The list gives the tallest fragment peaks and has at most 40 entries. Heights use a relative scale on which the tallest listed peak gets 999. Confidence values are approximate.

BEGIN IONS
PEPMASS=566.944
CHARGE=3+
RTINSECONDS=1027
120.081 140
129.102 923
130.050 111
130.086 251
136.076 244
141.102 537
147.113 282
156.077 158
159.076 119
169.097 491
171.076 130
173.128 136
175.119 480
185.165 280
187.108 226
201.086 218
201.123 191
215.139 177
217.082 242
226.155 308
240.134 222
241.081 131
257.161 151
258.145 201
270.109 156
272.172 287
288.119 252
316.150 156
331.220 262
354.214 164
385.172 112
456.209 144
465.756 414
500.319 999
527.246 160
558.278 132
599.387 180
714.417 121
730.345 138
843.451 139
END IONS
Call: APASEAAEEEDVPKQK - 99%
Elemental formula: C71H115N19O29 | Monoisotopic mass: 1697.8108 Da | Matched intensity: 55% | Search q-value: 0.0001 | Taxon: Mus musculus | Observed mass: 1697.810 Da | Cleavage: one end was not made by the enzyme | Residues whose order the peaks leave open: A1-P2, S4-E5, A7-E9, P13-Q15
Peak identities: 147.113 y(1), 500.319 y(4), 599.387 y(5), 714.417 y(6), 843.451 y(7), 730.345 y(13)²⁺, 169.097 b(2), 240.134 b(3), 456.209 b(5), 527.246 b(6), 129.102 y(1)-H2O, 130.086 y(1)-NH3, 257.161 y(2)-H2O, 258.145 y(2)-NH3, 141.102 a(2), 270.109 int(ASE-H2O), 288.119 int(ASE), 354.214 int(PKQ), 385.172 int(PASE)

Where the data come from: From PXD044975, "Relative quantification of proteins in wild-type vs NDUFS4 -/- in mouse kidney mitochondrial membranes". The sample was prepared from Mus musculus. Conditions of this sample: material: kidney mitochondrial membranes; genotype: Ndufs4 knockout (-/-); health: Leigh syndrome model; time: age 4-5 weeks. Proteolysis was carried out with trypsin. The fragmentation method was HCD, and the measurements were made on Q Exactive HF.